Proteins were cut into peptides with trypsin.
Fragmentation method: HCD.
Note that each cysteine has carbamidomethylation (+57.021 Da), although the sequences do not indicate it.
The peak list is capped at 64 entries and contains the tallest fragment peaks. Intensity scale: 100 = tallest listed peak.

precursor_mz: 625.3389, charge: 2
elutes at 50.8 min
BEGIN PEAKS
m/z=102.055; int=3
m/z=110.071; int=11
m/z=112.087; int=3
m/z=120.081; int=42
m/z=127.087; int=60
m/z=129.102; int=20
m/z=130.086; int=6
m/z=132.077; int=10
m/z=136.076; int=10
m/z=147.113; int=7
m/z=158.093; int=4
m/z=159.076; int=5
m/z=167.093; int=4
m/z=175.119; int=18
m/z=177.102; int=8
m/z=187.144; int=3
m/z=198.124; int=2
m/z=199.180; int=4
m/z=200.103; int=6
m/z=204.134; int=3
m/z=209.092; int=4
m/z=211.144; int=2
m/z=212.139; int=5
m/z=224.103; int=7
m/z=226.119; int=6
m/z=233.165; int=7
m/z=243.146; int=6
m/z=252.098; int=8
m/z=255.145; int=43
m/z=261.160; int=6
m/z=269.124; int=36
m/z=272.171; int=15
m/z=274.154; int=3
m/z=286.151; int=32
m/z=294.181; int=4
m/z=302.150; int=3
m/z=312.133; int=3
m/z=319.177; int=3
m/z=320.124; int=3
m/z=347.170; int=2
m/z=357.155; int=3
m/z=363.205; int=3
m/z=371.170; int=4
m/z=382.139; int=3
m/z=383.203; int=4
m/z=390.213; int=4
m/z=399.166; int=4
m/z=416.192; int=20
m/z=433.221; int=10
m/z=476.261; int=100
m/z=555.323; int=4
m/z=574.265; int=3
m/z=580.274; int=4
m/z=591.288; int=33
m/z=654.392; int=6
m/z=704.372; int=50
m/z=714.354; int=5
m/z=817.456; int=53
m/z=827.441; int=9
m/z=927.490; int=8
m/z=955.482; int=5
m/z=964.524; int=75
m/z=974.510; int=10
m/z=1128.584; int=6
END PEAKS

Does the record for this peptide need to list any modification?
Yes, this peptide has carbamylation on the N-terminus.

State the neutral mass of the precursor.
The neutral mass is 1248.663 Da, from (m/z − 1.00728) × 2.

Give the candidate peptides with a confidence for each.
(carb)-NKFLIDGFPR (99%)

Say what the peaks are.
  112.087 imm(R-NH3)
  120.081 imm(F)
  158.093 y1-NH3
  175.119 y1
  233.165 internal-FL-CO
  255.145 y2-NH3
  261.160 internal-FL
  269.124 b2-NH3
  272.171 y2
  286.151 b2
  302.150 internal-GFP
  320.124 internal-DGF
  416.192 b3-NH3
  433.221 b3
  476.261 y4
  574.265 y5-NH3
  591.288 y5
  704.372 y6
  817.456 y7
  964.524 y8

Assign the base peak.
m/z 476.261 is labelled y4, which refers to the last 4 residues (GFPR), charge 1+.

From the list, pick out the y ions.
y1, y2, y4, y5, y6, y7 and y8.